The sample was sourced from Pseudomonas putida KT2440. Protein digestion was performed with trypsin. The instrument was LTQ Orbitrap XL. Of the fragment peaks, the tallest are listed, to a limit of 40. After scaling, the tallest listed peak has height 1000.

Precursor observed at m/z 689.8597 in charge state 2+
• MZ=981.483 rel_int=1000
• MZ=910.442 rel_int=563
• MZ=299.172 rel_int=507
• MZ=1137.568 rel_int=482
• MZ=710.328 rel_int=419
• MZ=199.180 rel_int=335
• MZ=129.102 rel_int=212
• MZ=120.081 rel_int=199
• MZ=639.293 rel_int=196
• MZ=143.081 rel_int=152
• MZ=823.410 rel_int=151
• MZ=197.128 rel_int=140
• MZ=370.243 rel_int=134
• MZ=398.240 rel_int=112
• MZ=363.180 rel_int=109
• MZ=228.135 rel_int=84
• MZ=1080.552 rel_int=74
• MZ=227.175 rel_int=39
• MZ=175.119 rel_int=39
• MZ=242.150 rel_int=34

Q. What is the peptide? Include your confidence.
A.
1. AAVGVASLAFEGMR (99%)

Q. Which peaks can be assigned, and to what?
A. Imm-F 120.08 | b(2) 143.08 | y(1) 175.12 | int(AVG) 228.14 | b(3) 242.15 | b(4) 299.17 | y(3) 363.18 | a(5) 370.24 | b(5) 398.24 | y(5) 639.29 | y(6) 710.33 | y(7) 823.41 | y(8) 910.44 | y(9) 981.48 | y(10) 1080.55 | y(11) 1137.57

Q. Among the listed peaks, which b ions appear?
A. b2, b3, b4 and b5.

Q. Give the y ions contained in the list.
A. y1, y3, y5, y6, y7, y8, y9, y10 and y11.